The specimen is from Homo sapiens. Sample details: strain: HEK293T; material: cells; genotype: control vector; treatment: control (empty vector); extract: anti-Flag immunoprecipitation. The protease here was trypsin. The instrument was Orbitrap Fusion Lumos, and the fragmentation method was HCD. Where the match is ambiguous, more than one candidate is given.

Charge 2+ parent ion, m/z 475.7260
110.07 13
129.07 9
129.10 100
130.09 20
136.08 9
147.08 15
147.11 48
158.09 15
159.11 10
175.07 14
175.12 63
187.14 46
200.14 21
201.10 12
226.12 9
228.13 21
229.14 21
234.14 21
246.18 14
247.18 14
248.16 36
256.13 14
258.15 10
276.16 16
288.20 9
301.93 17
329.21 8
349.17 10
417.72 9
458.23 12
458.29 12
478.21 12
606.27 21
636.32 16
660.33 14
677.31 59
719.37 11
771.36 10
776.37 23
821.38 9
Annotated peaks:
129.10	y1-18
130.09	y1-17
147.08	a2
147.11	y1
175.07	b2
234.14	y2
256.13	b3-18
258.15	int(SVA)
349.17	y3
478.21	y4
606.27	y5
677.31	y6
776.37	y7
Peptide: SSVAQEDSK (confidence 0.99)
Chemical formula: C37H63N11O18; Monoisotopic mass: 949.4353 Da; From protein: Pleckstrin homology domain-containing family G member 3 (PLEKHG3, A1L390); Organism: Homo sapiens; Order not fixed by the main ion series: none